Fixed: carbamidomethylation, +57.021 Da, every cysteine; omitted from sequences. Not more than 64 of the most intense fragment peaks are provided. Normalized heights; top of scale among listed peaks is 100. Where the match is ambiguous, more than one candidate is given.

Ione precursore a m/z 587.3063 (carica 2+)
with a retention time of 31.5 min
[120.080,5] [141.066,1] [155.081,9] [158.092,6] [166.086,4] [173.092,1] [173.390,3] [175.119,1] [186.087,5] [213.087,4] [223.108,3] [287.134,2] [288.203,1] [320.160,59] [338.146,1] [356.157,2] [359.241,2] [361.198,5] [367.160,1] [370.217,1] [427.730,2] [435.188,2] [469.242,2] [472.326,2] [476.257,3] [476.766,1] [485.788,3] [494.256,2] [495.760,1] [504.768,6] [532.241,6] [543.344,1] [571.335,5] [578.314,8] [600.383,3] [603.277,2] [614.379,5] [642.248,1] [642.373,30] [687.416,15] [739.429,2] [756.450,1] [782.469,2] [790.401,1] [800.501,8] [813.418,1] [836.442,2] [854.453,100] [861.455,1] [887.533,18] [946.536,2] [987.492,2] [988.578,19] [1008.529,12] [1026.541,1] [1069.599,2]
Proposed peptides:
1. FGRPLAPDPGF (high, 99%)
Modified residues: none
Chemical formula: C56H80N14O14
Bond coverage: 8 of 10
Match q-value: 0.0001
Protein match: 2,3-dehydroadipyl-CoA hydratase (paaF2, A0A0D8FU76)
Protein positions: 260-270
Organism: Ferrimicrobium acidiphilum
Identified fragments:
854.45	b8
320.16	y3
642.37	b6
1008.53	b10
155.08	internal-PG
504.77	b10^2+
532.24	y5
571.34	b5
120.08	imm. F
361.20	b3
614.38	a6
213.09	internal-PD
166.09	y1
476.26	b9^2+
223.11	y2
603.28	y6
435.19	y4
427.73	b8^2+
739.43	b7
836.44	b8-H2O
370.22	b7^2+
367.16	internal-PDPG
543.34	a5
1026.54	y10
813.42	y8
495.76	b10-H2O^2+
Probably mixed in: NATSLSQLALR [z=2] - y1 175.12, b2 186.09, b3 287.13, y2 288.20, y3 359.24, y4 472.33, y5 600.38, y6 687.42, y7 800.50, y8 887.53, y9 988.58

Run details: Species: Ferrimicrobium acidiphilum DSM 19497. The study asks which respiratory proteins let the acidophilic actinobacterium Ferrimicrobium acidiphilum oxidise extracellular ferrous iron, combining in situ absorbance kinetics on intact cells with genomic and proteomic analysis. For the proteome, a single cell pellet was digested and fractionated offline into 12 fractions, each analysed by LC-MS/MS. Sample details: run type: fraction series; strain: DSM 19497; material: cells; fraction: basic reverse phase fraction 10. Protein digestion was performed with trypsin. Fragmentation by HCD; spectra measured on Orbitrap Fusion.